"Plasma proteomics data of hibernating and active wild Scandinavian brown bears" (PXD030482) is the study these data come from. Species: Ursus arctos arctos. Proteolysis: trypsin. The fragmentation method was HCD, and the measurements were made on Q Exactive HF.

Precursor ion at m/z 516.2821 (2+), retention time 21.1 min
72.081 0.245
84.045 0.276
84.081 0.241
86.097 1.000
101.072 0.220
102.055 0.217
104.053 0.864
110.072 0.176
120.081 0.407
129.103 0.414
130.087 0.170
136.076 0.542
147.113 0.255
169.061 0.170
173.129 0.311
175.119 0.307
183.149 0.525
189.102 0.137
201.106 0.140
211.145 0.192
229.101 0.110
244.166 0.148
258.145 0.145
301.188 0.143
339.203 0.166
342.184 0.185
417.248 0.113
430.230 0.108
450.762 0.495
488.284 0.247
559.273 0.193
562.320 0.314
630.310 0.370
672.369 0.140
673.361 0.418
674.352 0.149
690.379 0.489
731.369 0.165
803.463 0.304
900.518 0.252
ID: MPIQSSLQK
Assignment confidence: 99%
Mods: none; Chemical formula: C44H78N12O14S; Calculated monoisotopic mass: 1030.5481 Da; Bonds covered: 5 of 8; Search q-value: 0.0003; Stretches of unproven order: S5-Q8
Peaks accounted for:
y1 147.113
y5 562.320
y6 690.379
y7 803.463
y8 900.518
y8++ 450.762
b2 229.101
b3 342.184
y1-H2O 129.103
y1-NH3 130.087
y2-NH3 258.145
y6-H2O 672.369
a2 201.106
internal PI-CO 183.149
internal PI 211.145
internal PIQ 339.203
immonium Q-NH3 84.045
immonium K-NH3 84.081
immonium L/I 86.097
immonium Q 101.072
immonium M 104.053
Probable second peptide in the scan: IGSHAGEYGGEALER, charge 3, m/z 515.92; its peaks: y1 175.119, y3 417.248, y4 488.284, y6 674.352, y7 731.369